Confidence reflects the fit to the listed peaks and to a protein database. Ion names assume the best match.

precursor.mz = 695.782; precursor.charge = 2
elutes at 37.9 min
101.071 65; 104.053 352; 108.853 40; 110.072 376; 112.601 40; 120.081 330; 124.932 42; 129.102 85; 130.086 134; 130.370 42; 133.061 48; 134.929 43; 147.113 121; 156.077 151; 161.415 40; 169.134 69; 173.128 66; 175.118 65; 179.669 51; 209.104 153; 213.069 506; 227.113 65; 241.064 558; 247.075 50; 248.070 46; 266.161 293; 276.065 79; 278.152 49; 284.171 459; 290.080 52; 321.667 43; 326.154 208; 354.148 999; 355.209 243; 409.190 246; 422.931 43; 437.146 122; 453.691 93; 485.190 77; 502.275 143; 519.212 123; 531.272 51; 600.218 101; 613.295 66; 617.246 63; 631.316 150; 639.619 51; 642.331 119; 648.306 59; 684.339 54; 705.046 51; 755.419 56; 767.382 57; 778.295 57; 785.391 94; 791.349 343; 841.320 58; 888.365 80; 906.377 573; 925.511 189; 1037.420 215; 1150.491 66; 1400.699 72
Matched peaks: 147.113 -> y1; 284.171 -> y2; 355.209 -> y3; 502.275 -> y4; 631.316 -> y5; 791.349 -> y6; 906.377 -> y7; 453.691 -> y7 2+; 1037.420 -> y8; 519.212 -> y8 2+; 1150.491 -> y9; 241.064 -> b2; 354.148 -> b3; 485.190 -> b4; 600.218 -> b5; 129.102 -> y1-H2O; 130.086 -> y1-NH3; 266.161 -> y2-H2O; 888.365 -> y7-H2O; 213.069 -> a2; 326.154 -> a3; 209.104 -> internal AH; 247.075 -> internal MD; 248.070 -> internal DC(+57.02)-CO; 276.065 -> internal DC(+57.02); 290.080 -> internal C(+57.02)E; 437.146 -> internal C(+57.02)EF; 617.246 -> internal PLMDC(+57.02); 104.053 -> imm M; 110.072 -> imm H; 120.081 -> imm F
ID: C(+39.99)PLMDC(+57.02)EFAHK - 75%
Observed mass: 1389.549 Da

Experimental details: The sample material stems from Salmo salar. The proteins were cleaved with trypsin. Instrument: Q Exactive; fragmentation: HCD.